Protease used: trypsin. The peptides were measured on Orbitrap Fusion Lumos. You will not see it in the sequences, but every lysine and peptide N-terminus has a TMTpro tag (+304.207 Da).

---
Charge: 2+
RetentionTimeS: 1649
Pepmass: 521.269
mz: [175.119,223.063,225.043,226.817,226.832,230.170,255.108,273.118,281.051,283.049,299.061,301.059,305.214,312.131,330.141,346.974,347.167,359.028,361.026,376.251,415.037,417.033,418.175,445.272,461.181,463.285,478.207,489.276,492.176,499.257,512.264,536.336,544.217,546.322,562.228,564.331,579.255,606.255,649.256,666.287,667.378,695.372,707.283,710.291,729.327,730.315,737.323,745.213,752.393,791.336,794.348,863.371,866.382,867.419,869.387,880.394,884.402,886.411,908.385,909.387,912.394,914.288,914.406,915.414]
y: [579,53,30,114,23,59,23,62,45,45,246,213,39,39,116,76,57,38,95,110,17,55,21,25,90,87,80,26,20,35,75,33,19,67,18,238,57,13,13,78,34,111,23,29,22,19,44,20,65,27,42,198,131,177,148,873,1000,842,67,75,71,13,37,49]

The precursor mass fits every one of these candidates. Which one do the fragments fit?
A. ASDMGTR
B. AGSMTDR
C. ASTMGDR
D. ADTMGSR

Answer: C

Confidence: 0.99
Peak assignments:
| m/z | ion |
|---|---|
| 175.119 | y1 |
| 564.331 | b3 |
| 867.419 | b6 |
| 330.141 | y3-NH3 |
| 695.372 | b4 |
| 376.251 | b1 |
| 461.181 | y4-NH3 |
| 463.285 | b2 |
| 478.207 | y4 |
| 666.287 | y6 |
| 512.264 | parent-H2O++ |
| 546.322 | b3-H2O |
| 752.393 | b5 |
| 273.118 | y2-NH3 |
| 347.167 | y3 |
| 579.255 | y5 |
| 305.214 | cleaved tag |
| 667.378 | a4 |
| 536.336 | a3 |
| 445.272 | b2-H2O |
| 562.228 | y5-NH3 |
| 649.256 | y6-NH3 |